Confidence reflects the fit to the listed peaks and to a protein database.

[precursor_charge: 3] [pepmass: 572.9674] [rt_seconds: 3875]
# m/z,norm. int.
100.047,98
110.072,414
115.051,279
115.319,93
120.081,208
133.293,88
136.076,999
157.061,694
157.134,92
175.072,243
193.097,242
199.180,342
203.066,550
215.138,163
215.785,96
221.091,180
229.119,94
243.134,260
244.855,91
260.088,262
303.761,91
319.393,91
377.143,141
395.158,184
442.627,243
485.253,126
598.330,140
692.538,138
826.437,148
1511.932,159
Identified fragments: 485.253 is y4, 598.330 is y5, 826.437 is y7, 203.066 is b2, 260.088 is b3, 175.072 is a2, 193.097 is internal-GY-CO, 215.138 is internal-LE-CO, 221.091 is internal-GY, 229.119 is internal-ID, 243.134 is internal-LE, 110.072 is immonium H, 136.076 is immonium Y
ID: SDGYILELIDLHSNK (prob. 0.90)
Modifications: none | Formula: C76H121N19O26 | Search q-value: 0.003 | Source protein: Uncharacterized protein (HMPREF9195_01784, A0AA87TEC2) | Protein positions: 343-357 | Observed mass: 1715.880 Da | Residues whose order the peaks leave open: S1-D2, Y4-L8, I9-D10, H12-K15

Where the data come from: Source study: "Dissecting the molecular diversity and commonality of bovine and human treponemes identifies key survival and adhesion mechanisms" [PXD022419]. Proteolysis: trypsin. The mass spectrometer used for acquisition was Q Exactive.